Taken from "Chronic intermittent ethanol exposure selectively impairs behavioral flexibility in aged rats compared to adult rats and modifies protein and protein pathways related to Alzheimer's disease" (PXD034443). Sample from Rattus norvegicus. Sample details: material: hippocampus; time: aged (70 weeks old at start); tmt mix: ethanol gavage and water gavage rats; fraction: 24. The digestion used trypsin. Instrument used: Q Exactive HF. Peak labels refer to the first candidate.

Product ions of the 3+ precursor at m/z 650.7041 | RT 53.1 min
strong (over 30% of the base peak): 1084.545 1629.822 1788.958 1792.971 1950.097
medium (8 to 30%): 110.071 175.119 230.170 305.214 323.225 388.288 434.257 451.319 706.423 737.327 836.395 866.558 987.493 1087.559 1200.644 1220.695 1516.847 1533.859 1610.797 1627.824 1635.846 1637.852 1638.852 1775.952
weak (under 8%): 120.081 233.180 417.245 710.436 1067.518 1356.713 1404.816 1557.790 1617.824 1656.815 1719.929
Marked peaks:
175.12  y_1
417.25  y_3
987.49  y_8
1084.55  y_9
1516.85  y_10
434.26  b_1
866.56  b_2
1220.70  b_5
1404.82  b_7
1533.86  b_8
1067.52  y_9-NH3
1950.10  precursor
305.21  whole tag
ID: [TMTpro]-EK[TMTpro]PPC[Carbamidomethyl]LAELER
Probability: 99%
PTMs: a TMTpro tag on the N-terminus, a TMTpro tag on K2 and carbamidomethylation on C5 | Formula: C73[13C]14H146N18[15N]4O25S | Calculated mass: 1949.0901 Da | Precursor mass error: +0.2 ppm | Explained intensity: 36% | Bond coverage: 7 of 10 | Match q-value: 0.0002 | From protein: SPARC/osteonectin, cwcv and kazal like domains proteoglycan 2 (Spock2, A0ABK0M3A9) | Observed mass: 1949.090 Da | Order not fixed by the main ion series: P4-C5, L6-A7, L9-E10